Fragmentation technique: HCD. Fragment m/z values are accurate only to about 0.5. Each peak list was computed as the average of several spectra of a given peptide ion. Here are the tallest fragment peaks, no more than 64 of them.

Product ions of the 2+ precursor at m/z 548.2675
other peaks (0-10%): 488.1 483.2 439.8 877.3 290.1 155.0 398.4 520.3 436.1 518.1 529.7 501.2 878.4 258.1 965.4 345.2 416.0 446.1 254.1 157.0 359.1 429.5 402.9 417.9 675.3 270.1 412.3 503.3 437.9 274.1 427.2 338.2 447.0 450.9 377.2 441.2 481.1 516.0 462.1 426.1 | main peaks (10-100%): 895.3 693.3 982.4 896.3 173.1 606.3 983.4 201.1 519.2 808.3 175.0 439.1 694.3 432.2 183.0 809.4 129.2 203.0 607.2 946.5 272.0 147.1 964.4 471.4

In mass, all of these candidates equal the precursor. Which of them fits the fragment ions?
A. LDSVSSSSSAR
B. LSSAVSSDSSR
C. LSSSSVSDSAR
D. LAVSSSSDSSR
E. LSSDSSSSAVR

Answer: E (LSSDSSSSAVR). Looking at matched b and y ions, we get 3 for A, 6 for B, 6 for C, 2 for D and 12 for E.

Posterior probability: 0.99
Peak annotations: 175.0 -> y1; 274.1 -> y2; 345.2 -> y3; 432.2 -> y4; 519.2 -> y5; 606.3 -> y6; 693.3 -> y7; 808.3 -> y8; 895.3 -> y9; 982.4 -> y10; 201.1 -> b2; 157.0 -> y1-18; 501.2 -> y5-18; 675.3 -> y7-18; 877.3 -> y9-18; 964.4 -> y10-18; 183.0 -> b2-18; 270.1 -> b3-18; 173.1 -> a2; 462.1 -> a5; 520.3 -> y5 13C; 607.2 -> y6 13C; 694.3 -> y7 13C; 809.4 -> y8 13C; 896.3 -> y9 13C; 983.4 -> y10 13C